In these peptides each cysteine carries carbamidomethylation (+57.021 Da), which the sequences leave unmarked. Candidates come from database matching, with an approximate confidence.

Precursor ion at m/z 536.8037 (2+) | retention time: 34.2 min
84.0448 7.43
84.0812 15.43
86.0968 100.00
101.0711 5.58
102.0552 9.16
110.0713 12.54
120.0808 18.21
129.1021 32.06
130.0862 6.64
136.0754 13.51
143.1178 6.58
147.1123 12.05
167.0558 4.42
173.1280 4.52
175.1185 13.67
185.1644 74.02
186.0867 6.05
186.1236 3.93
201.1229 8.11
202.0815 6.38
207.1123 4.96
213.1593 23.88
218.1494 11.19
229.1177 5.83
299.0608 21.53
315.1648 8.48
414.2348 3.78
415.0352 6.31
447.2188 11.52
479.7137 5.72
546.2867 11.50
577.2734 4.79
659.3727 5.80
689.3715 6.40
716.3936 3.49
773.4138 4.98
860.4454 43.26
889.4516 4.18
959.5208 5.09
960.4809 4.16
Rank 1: IVSNLVNDAK
Match confidence: 99%
Next best: none
Molecular formula: C46H81N13O16
Calculated monoisotopic mass: 1071.5924 Da
Error: +0.4 ppm
Protein's organism: Nasonia vitripennis
Precursor neutral mass: 1071.593 Da
Order not shown by the fragments: N7-D8
Matched peaks:
L/I immonium: 86.10
a_2: 185.16
y_8: 860.45
y_1-H2O: 129.10
b_2: 213.16
K-NH3 immonium: 84.08
y_1: 147.11
y_4: 447.22
y_5: 546.29
y_2: 218.15
y_3-H2O: 315.16
y_2-NH3: 201.12
y_1-NH3: 130.09
int(SN): 202.08
y_6: 659.37
y_9: 959.52
y_7: 773.41
b_4: 414.23

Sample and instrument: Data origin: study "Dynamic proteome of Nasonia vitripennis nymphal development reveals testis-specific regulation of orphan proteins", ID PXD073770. The material is from Nasonia vitripennis. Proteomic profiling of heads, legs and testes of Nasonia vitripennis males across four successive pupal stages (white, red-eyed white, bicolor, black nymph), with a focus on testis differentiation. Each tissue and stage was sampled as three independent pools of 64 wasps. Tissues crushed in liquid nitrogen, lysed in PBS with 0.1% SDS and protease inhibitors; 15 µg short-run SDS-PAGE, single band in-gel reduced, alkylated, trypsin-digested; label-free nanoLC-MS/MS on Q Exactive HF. Cleavage enzyme: trypsin. Source instrument: Q Exactive HF.